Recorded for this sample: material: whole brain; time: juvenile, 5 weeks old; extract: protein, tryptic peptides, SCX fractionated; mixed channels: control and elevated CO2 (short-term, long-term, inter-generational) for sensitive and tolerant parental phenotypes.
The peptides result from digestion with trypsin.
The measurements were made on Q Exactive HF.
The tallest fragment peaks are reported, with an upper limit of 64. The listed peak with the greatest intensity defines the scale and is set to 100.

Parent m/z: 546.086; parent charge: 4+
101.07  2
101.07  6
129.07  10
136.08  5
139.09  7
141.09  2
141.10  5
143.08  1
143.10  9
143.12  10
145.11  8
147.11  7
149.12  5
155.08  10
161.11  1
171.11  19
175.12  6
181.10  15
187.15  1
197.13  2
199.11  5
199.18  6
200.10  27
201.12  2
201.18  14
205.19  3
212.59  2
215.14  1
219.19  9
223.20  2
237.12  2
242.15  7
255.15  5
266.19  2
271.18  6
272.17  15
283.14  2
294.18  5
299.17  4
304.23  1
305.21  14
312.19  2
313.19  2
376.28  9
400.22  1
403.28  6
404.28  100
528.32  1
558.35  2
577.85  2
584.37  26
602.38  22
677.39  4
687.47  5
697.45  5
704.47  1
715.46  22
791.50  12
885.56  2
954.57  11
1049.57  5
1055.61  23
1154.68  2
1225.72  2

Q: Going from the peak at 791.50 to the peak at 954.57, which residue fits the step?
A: That is a gap of 163.07, so it matches tyrosine (Y) (residue mass 163.06).

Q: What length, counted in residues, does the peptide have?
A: 15 amino acid residues.

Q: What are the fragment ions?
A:
y_1 +R	175.12
y_2 +P	272.17
y_3 +K[+304.2054]	704.47
y_4 +S	791.50
y_5 +Y	954.57
y_6 +T	1055.61
y_6^2	528.32
y_7 +V	1154.68
y_7^2	577.85
y_8 +A	1225.72
y_10^2 +GA	677.39
b_1 +[+304.2054]-V	404.28
b_3 +PT	602.38
b_4 +L	715.46
b_6 +IG	885.56
y_2-17	255.15
b_3-18	584.37
b_4-18	697.45
a_1	376.28
a_4	687.47
GA-28 internal	101.07
GA internal	129.07
AA internal	143.08
IG-28 internal	143.12
IG internal	171.11
PT-18 internal	181.10
TL-28 internal	187.15
TL-18 internal	197.13
PT internal	199.11
GAA internal	200.10
VT internal	201.12
TL internal	215.14
IGA internal	242.15
PTL-18 internal	294.18
GAAV internal	299.17
PTL internal	312.19
IGAA internal	313.19
imm. Y	136.08
whole tag	305.21

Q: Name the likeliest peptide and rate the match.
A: [+304.2054]-VPTLIGAAVTYSK[+304.2054]PR, very high

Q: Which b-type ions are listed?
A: b1, b3, b4 and b6.